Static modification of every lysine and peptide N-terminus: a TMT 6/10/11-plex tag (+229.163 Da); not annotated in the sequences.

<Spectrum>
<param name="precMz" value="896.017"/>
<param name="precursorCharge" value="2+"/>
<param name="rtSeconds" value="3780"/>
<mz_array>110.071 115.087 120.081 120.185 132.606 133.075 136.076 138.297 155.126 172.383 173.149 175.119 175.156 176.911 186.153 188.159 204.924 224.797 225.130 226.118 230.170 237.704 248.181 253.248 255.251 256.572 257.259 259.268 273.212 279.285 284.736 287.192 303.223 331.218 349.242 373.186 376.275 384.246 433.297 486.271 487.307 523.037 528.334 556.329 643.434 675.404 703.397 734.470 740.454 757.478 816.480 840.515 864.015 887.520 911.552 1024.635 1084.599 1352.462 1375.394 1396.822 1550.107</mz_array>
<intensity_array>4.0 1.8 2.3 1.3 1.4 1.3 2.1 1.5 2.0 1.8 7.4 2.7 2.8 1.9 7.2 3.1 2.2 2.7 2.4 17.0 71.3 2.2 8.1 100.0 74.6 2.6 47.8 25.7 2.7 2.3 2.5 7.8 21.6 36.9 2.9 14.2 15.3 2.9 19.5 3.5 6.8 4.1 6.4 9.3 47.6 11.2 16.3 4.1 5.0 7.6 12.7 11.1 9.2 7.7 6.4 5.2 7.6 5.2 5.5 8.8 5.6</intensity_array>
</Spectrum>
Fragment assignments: {"120.081": "imm(F)", "230.170": "cleaved tag", "303.223": "a1", "331.218": "b1", "373.186": "PQF internal", "376.275": "y1", "433.297": "y2", "486.271": "PQFL internal", "528.334": "a3", "556.329": "b3", "643.434": "y4", "675.404": "a4", "703.397": "b4", "740.454": "y5-17", "757.478": "y5", "816.480": "b5", "840.515": "y6-64", "864.015": "parent-64^2", "887.520": "b6", "911.552": "y7-64", "1024.635": "y8-64", "1084.599": "b8-64", "1396.822": "y11-64"}
Top candidate: TPQFLAM[Oxidation]NPLGK
Probability: 99%
Mods: oxidation on M7 | Formula: C76[13C]8H137N17[15N]2O21S | Calculated monoisotopic mass: 1790.0166 Da | Bond coverage: 9 of 11 | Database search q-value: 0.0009 | From protein: Elongation factor 1-gamma (KIW84_040009, A0A9D4X517) | Residues: 42-53 | Order not fixed by the main ion series: P2-Q3, P9-L10

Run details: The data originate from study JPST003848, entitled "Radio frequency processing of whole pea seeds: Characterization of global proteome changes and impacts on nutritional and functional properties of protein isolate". The sample originates from Lathyrus oleraceus subsp. oleraceus. Conditions of this sample: material: seed protein isolate. Proteins were digested with trypsin. The instrument used was Q Exactive.